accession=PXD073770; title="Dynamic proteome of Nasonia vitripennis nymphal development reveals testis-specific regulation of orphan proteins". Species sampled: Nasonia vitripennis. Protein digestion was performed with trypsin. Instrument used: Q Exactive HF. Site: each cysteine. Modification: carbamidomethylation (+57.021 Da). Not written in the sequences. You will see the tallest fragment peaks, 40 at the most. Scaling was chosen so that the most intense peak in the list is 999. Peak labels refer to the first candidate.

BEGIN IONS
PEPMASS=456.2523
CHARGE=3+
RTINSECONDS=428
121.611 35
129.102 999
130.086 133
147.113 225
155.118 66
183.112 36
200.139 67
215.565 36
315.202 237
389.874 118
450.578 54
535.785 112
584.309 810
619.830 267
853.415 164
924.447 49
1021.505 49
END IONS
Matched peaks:
147.11: y1
315.20: y3
535.79: y10²⁺
584.31: y11²⁺
389.87: y11³⁺
619.83: y12²⁺
200.14: b2
129.10: y1-H2O
130.09: y1-NH3
183.11: b2-NH3
450.58: precursor-NH3³⁺
Putative peptide: KAPSERPNTAPAK, 90%
Molecular formula: C58H99N19O19
Error: -1.0 ppm
Backbone bonds with an ion: 5 of 12
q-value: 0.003
Order not fixed by the main ion series: S4-A10, P11-A12